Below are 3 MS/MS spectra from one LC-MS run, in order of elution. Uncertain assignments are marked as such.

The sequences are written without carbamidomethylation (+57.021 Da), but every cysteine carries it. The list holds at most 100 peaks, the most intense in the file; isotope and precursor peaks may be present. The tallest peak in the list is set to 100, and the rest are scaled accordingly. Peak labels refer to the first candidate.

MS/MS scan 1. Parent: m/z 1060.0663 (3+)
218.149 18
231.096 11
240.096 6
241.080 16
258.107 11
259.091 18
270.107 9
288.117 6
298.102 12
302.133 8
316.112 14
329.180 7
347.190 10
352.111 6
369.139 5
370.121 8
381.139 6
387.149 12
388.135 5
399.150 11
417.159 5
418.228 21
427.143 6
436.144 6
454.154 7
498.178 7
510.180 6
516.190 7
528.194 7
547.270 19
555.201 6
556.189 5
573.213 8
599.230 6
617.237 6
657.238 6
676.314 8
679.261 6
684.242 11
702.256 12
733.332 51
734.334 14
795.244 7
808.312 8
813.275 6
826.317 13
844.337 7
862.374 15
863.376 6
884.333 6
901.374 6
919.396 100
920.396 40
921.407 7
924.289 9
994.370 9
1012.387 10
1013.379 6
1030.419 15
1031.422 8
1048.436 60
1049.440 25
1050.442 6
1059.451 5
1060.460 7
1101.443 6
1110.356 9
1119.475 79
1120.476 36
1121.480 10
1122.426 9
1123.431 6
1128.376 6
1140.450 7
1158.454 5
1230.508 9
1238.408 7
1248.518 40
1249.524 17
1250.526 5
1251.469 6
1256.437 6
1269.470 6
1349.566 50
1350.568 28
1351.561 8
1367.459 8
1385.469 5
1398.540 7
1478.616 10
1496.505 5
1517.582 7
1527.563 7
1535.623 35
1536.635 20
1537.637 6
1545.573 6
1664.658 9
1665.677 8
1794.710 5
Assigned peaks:
- 218.149: y2
- 231.096: int(ET)
- 240.096: int(EQ-H2O)
- 241.080: int(EE-H2O)
- 258.107: int(EQ)
- 259.091: int(EE)
- 270.107: int(GET-H2O)
- 288.117: int(GET)
- 298.102: int(EGE-H2O)
- 302.133: int(TEA)
- 316.112: int(EGE)
- 329.180: y3-H2O
- 347.190: y3
- 369.139: int(EQE-H2O)
- 370.121: int(EEE-H2O)
- 387.149: int(EQE)
- 388.135: int(EEE)
- 417.159: int(EGET)
- 418.228: y4
- 516.190: int(EQEE)
- 547.270: y5
- 676.314: y6
- 684.242: b12-H2O++
- 733.332: y7
- 734.334: y7 isotope
- 795.244: b7-H2O
- 844.337: b8-H3PO4
- 862.374: y8
- 863.376: y8 isotope
- 919.396: y9
- 920.396: y9 isotope
- 921.407: y9 2nd isotope
- 924.289: b8-H2O
- 1030.419: y10-H2O
- 1031.422: y10-H2O isotope
- 1048.436: y10
- 1049.440: y10 isotope
- 1050.442: y10 2nd isotope
- 1110.356: b10-H2O
- 1119.475: y11
- 1120.476: y11 isotope
- 1121.480: y11 2nd isotope
- 1128.376: b10
- 1158.454: b11-H3PO4
- 1230.508: y12-H2O
- 1238.408: b11-H2O
- 1248.518: y12
- 1249.524: y12 isotope
- 1250.526: y12 2nd isotope
- 1256.437: b11
- 1349.566: y13
- 1350.568: y13 isotope
- 1351.561: y13 2nd isotope
- 1367.459: b12-H2O
- 1385.469: b12
- 1478.616: y14
- 1496.505: b13-H2O
- 1535.623: y15
- 1536.635: y15 isotope
- 1537.637: y15 2nd isotope
- 1545.573: b14-H3PO4
- 1664.658: y16
Shortlist: {"EGSS[Phospho]EKDEGEQEEEGETEAEGEGEEAEAK": 0.60, "EGS[Phospho]SEKDEGEQEEEGETEAEGEGEEAEAK": 0.40}
These differ only in where the modification sits.

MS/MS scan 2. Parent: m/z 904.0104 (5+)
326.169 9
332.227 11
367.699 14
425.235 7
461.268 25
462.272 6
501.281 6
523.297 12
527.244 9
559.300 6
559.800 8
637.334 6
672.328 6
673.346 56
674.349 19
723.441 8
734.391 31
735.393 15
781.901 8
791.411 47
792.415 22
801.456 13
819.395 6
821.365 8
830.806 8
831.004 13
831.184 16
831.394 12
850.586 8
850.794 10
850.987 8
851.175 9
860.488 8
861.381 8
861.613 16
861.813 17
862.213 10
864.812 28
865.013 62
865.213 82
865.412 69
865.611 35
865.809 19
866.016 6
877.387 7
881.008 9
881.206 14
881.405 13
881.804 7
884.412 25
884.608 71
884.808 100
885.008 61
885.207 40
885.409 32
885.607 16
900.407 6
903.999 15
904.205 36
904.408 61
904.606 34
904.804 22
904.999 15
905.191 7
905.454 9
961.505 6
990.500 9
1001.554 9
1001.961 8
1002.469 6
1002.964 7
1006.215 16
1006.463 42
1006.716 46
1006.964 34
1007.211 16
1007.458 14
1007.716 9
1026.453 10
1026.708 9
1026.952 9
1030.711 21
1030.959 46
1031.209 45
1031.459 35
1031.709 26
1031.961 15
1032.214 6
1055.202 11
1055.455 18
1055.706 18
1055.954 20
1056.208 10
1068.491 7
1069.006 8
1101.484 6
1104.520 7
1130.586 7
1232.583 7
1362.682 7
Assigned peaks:
- 332.227: y3
- 461.268: y4
- 462.272: y4 isotope
- 501.281: y9++
- 559.300: b10++
- 559.800: b10++ isotope
- 672.328: y18+++
- 673.346: y6
- 674.349: y6 isotope
- 723.441: b7
- 781.901: y14++
- 860.488: b8
- 884.412: parent-H3PO4^5
- 884.608: parent-H3PO4^5 isotope
- 884.808: parent-H3PO4^5 2nd isotope
- 885.008: parent-H3PO4^5 3rd isotope
- 900.407: parent-H2O^5
- 903.999: parent^5
- 904.205: parent^5 isotope
- 904.408: parent^5 2nd isotope
- 904.606: parent^5 3rd isotope
- 1001.554: y9
- 1130.586: y10
- 1362.682: y12
Shortlist: {"VAKPDLVHQEAVDKEES[Phospho]YESS[Phospho]GEHESLTMESLKPDEGKK": 0.20, "VAKPDLVHQEAVDKEESYES[Phospho]S[Phospho]GEHESLTMESLKPDEGKK": 0.20, "VAKPDLVHQEAVDKEES[Phospho]YES[Phospho]SGEHESLTMESLKPDEGKK": 0.10, "VAKPDLVHQEAVDKEESY[Phospho]ESS[Phospho]GEHESLTMESLKPDEGKK": 0.05}
These differ only in where the modification sits.

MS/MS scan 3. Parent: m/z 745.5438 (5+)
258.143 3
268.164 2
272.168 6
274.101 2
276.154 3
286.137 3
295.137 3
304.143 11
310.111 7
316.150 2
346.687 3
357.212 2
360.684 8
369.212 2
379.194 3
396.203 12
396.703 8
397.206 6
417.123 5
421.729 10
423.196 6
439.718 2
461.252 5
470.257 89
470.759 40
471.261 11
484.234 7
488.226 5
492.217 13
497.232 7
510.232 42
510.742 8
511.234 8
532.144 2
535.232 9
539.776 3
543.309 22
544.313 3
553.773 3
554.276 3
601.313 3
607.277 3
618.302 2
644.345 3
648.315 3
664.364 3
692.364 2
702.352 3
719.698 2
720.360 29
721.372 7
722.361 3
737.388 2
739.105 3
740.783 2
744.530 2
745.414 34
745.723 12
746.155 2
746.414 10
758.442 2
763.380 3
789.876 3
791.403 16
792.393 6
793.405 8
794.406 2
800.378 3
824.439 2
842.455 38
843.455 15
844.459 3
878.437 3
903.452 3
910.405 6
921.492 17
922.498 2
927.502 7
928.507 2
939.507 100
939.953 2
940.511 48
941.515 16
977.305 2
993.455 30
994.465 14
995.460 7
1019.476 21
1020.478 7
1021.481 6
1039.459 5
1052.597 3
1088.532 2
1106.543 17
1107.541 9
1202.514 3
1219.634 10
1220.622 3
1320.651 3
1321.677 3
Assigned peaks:
- 258.143: y2-H2O
- 268.164: int(PAV)
- 274.101: int(ASD)
- 276.154: y2
- 295.137: b6-H2O++
- 304.143: b6++
- 310.111: b3
- 316.150: int(DLS)
- 357.212: y3-H2O
- 360.684: b7++
- 369.212: int(SPLA)
- 396.203: b8++
- 396.703: b8++ isotope
- 397.206: int(PPTT)
- 417.123: int(DEGD)
- 421.729: y8++
- 423.196: b4
- 439.718: b9++
- 461.252: y9-H2O++
- 470.257: y9++
- 470.759: y9++ isotope
- 471.261: y9++ 2nd isotope
- 484.234: int(PLASD)
- 488.226: b10-H2O++
- 492.217: b5-H2O
- 497.232: b10++
- 510.232: b5
- 511.234: b5 isotope
- 543.309: y5
- 544.313: y5 isotope
- 553.773: b11++
- 554.276: b11++ isotope
- 601.313: b12-H2O++
- 607.277: b6
- 644.345: y6
- 648.315: y11++
- 692.364: a7
- 702.352: b7-H2O
- 720.360: b7
- 791.403: b8
- 824.439: y8-H2O
- 842.455: y8
- 843.455: y8 isotope
- 844.459: y8 2nd isotope
- 878.437: b9
- 921.492: y9-H2O
- 922.498: y9-H2O isotope
- 939.507: y9
- 940.511: y9 isotope
- 941.515: y9 2nd isotope
- 993.455: b10
- 994.465: b10 isotope
- 995.460: b10 2nd isotope
- 1052.597: y10
- 1088.532: b11-H2O
- 1106.543: b11
- 1107.541: b11 isotope
- 1219.634: b12
- 1320.651: b13
Shortlist: {"GHDLSPLASDILTNTSGSMDEGDDY[Phospho]LPPTTPAVEK": 0.45, "GHDLSPLASDILTNTS[Phospho]GSMDEGDDYLPPTTPAVEK": 0.15, "GHDLSPLASDILTNTSGS[Phospho]MDEGDDYLPPTTPAVEK": 0.15, "GHDLSPLASDILTNT[Phospho]SGSMDEGDDYLPPTTPAVEK": 0.10}
These differ only in where the modification sits.

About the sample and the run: The study covers Macaca mulatta and Rattus norvegicus. The proteins had been digested by trypsin. Data acquired on Q Exactive.